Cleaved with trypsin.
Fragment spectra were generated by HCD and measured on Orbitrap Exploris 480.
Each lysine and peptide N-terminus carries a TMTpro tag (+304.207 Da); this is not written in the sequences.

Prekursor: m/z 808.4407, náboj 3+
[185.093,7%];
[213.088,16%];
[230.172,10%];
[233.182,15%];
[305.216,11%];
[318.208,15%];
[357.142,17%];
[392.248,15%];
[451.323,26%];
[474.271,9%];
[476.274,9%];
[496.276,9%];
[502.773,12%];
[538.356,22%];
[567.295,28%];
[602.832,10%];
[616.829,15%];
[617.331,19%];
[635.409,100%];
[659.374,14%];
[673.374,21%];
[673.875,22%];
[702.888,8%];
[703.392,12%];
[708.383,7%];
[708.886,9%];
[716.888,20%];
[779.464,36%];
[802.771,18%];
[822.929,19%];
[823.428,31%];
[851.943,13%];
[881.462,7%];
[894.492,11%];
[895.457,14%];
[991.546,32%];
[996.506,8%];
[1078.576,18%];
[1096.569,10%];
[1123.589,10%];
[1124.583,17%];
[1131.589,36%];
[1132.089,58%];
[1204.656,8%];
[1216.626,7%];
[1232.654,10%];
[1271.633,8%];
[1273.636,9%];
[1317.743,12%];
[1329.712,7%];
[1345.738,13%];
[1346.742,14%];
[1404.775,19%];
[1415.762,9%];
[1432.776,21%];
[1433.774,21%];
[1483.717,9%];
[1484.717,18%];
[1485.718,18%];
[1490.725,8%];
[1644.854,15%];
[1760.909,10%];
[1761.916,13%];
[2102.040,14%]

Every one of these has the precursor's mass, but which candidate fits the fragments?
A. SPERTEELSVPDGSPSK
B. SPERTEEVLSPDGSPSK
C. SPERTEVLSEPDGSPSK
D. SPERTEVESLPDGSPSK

Answer: B, SPERTEEVLSPDGSPSK.

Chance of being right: 0.99
Fragment matches:
SP internal: 185.093
PD internal: 213.088
tag ion: 305.216
y3^2: 318.208
SPDG internal: 357.142
b1: 392.248
y1: 451.323
y7^2: 496.276
b6^2: 502.773
y2: 538.356
b7^2: 567.295
b8^2: 616.829
b8^2 isotope: 617.331
y3: 635.409
b9^2: 673.374
b9^2 isotope: 673.875
b10^2: 716.888
y5: 779.464
precursor-NH3^3: 802.771
b12^2: 822.929
b12^2 isotope: 823.428
y6: 894.492
y7: 991.546
y8: 1078.576
a8: 1204.656
b8: 1232.654
a9: 1317.743
b9: 1345.738
b9 isotope: 1346.742
a10: 1404.775
b10: 1432.776
b10 isotope: 1433.774
b12: 1644.854